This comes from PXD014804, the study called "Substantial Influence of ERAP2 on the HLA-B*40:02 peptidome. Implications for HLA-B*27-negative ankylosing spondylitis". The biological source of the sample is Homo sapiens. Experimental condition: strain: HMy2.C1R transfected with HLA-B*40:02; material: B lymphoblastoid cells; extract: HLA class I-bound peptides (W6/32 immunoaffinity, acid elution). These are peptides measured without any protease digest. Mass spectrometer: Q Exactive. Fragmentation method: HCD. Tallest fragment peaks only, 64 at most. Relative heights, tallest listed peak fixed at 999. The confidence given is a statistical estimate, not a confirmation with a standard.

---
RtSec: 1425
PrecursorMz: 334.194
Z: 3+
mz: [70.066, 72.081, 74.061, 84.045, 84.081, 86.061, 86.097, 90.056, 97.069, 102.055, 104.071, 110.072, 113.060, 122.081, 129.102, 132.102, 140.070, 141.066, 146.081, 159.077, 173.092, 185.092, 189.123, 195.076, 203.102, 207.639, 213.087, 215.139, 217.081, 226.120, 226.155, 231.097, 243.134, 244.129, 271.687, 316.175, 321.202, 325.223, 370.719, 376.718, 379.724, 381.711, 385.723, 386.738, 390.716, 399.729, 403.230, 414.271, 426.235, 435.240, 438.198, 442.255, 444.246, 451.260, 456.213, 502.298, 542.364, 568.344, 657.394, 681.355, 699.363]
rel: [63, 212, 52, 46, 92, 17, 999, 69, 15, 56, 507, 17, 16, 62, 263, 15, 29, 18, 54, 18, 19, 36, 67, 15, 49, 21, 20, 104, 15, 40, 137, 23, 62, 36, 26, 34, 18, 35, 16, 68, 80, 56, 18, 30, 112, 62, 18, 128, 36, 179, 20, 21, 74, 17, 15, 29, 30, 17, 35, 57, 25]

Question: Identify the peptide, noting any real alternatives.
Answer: IETDKPKVA - 99%

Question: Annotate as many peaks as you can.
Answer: 70.066 imm. P, 72.081 imm. V, 74.061 imm. T, 84.045 imm. E-18, 84.081 imm. K-17, 86.097 imm. L/I, 90.056 y1, 102.055 imm. E, 189.123 y2, 203.102 int(ET-28), 207.639 y4^2, 213.087 int(ET-18), 215.139 a2, 217.081 int(TD), 226.155 int(KP), 231.097 int(ET), 243.134 b2, 244.129 int(DK), 271.687 y5^2, 325.223 int(PKV), 370.719 y7-18^2, 379.724 y7^2, 414.271 y4, 435.240 y8-18^2, 444.246 y8^2, 542.364 y5, 657.394 y6

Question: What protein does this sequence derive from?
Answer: Coatomer subunit delta (ARCN1, P48444), residues 205 to 213.

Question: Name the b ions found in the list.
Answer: b2.

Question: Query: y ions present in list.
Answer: y1, y2, y4, y5, y6, y7 and y8.